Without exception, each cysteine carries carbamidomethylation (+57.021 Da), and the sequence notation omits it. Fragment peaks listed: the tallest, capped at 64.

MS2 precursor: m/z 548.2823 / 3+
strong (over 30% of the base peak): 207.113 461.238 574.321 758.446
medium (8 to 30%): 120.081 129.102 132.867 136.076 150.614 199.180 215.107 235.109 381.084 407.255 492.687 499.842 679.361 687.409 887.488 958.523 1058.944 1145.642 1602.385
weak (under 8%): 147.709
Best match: SFYTSVAEALLANEK (prob. 99%)
Elemental formula: C74H115N17O25 | Calculated monoisotopic mass: 1641.8250 Da | Bond coverage: 7 of 14 | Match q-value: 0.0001 | Precursor neutral mass: 1641.825 Da | Order not fixed by the main ion series: S1-F2, Y3-V6, A12-K15
Peaks accounted for: 574.321 = y5 | 461.238 = y4 | 207.113 = a2 | 758.446 = y7 | 687.409 = y6 | 136.076 = immonium Y | 120.081 = immonium F | 887.488 = y8 | 235.109 = b2 | 958.523 = y9 | 129.102 = y1-H2O

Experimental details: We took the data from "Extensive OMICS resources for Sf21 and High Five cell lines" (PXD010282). Organisms in this study: Spodoptera frugiperda and Trichoplusia ni. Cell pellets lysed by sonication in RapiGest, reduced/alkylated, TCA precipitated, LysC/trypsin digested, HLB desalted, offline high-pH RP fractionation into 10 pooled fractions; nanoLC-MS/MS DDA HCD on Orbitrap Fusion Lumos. Conditions of this sample: strain: High Five; material: cells; extract: tryptic peptides, high pH reversed-phase prefractionated; method: MaxQuant Andromeda peak list, HCD FTMS. Proteins were proteolysed with trypsin. Fragment peaks have been charge-reduced to 1+ wherever their charge could be determined.